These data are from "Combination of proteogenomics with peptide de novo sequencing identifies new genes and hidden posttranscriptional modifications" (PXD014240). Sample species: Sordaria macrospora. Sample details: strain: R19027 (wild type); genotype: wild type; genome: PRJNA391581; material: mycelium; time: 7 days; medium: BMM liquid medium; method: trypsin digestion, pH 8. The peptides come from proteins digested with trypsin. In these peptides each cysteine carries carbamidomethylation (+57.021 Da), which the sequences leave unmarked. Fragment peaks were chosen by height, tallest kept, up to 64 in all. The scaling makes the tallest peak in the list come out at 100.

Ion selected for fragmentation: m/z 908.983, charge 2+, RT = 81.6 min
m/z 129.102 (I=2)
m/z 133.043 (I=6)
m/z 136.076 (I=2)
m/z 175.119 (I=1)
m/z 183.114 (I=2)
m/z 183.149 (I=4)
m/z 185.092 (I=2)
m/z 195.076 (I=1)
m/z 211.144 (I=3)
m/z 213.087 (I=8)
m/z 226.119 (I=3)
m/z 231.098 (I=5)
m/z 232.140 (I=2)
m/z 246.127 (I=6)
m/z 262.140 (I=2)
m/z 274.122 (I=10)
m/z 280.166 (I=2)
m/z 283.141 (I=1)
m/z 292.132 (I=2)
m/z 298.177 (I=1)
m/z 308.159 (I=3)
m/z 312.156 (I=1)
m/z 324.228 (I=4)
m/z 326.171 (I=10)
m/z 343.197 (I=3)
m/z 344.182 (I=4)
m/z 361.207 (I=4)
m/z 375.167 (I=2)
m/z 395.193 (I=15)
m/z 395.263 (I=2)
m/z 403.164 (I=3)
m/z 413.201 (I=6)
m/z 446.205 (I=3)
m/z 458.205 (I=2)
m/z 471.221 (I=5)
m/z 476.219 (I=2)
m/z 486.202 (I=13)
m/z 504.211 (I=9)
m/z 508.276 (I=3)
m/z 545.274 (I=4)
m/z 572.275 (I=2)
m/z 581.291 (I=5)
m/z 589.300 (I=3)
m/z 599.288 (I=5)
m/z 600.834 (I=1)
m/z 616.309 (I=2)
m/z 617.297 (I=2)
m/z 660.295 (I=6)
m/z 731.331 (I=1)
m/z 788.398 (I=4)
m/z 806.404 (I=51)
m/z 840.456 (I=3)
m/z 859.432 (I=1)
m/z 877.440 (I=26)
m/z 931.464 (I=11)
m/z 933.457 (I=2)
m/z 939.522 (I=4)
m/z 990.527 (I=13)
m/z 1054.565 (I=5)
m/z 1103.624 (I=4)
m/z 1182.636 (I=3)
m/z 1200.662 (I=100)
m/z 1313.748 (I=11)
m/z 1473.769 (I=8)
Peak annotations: y(2) at 262.14; y(3) at 361.21; y(5) at 581.29; y(7) at 806.40; y(8) at 877.44; y(9) at 990.53; y(11) at 1200.66; y(11)^2+ at 600.83; y(12) at 1313.75; y(13) at 1473.77; b(2) at 231.10; b(3) at 344.18; b(4) at 504.21; b(5) at 617.30; y(1)-18 at 129.10; y(3)-18 at 343.20; y(7)-18 at 788.40; y(8)-18 at 859.43; b(2)-18 at 213.09; b(3)-18 at 326.17; b(4)-18 at 486.20; b(5)-18 at 599.29; a(4) at 476.22; a(5) at 589.30; internal LP-28 at 183.15; internal LP at 211.14; internal PQ at 226.12; internal IC-28 at 246.13; internal IC at 274.12; internal PQG at 283.14; internal LPL at 324.23; internal TIC at 375.17; internal PLLA at 395.26; internal PQGY at 446.21; internal PQGYV at 545.27; internal PQGYVD at 660.30; immonium C(cam) at 133.04; immonium Y at 136.08
Suggested sequence: ETICLPLLAPQGYVDK
How sure: 99%
Elemental formula: C82H133N19O25S | Explained intensity: 79% | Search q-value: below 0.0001 | Measured neutral mass: 1815.951 Da